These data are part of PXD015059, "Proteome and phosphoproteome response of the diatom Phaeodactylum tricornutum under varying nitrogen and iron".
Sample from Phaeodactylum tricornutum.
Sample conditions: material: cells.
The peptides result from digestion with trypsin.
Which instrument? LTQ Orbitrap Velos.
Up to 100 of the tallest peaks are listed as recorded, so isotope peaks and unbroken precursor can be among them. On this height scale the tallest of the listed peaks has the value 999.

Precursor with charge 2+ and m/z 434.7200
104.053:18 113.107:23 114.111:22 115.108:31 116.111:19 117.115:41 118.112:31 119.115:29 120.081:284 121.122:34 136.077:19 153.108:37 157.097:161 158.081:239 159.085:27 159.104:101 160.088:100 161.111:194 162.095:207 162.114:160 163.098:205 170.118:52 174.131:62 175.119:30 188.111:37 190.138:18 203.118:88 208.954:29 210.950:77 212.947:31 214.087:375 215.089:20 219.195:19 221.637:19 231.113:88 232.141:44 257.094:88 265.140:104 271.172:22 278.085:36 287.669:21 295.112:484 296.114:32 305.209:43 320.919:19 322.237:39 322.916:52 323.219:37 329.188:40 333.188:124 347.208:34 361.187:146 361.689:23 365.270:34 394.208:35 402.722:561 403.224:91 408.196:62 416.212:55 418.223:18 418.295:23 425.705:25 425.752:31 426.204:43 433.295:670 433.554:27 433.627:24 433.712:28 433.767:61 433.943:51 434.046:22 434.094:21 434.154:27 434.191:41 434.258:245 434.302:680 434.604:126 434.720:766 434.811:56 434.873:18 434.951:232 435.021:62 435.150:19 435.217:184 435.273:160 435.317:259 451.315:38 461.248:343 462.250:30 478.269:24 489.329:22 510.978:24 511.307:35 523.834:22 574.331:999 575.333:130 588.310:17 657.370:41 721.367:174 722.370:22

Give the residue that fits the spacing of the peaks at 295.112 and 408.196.
The step is 113.084; leucine or isoleucine (L/I) has residue mass 113.084 and matches it.

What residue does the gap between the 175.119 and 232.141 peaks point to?
With a residue mass of 57.021, glycine (G) matches the gap of 57.022.

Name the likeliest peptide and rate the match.
FM[Oxidation]IQTGR (confident, 99%)

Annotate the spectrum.
104.053 imm. M, 113.107 reporter ion, 114.111 reporter ion, 115.108 reporter ion, 116.111 reporter ion, 117.115 reporter ion, 118.112 reporter ion, 119.115 reporter ion, 121.122 reporter ion, 175.119 y1, 231.113 b2-64, 232.141 y2, 287.669 y5^2, 295.112 b2, 296.114 b2 13C, 329.188 y6-64^2, 333.188 y3, 361.187 y6^2, 361.689 y6^2 13C, 402.722 precursor-64^2, 403.224 precursor-64^2 13C, 408.196 b3, 426.204 precursor-17^2, 434.720 precursor^2, 461.248 y4, 462.250 y4 13C, 574.331 y5, 575.333 y5 13C, 657.370 y6-64, 721.367 y6, 722.370 y6 13C

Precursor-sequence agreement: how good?
Calculated m/z 434.7209 implies an error of -2.1 ppm.

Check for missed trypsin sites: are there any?
None were missed.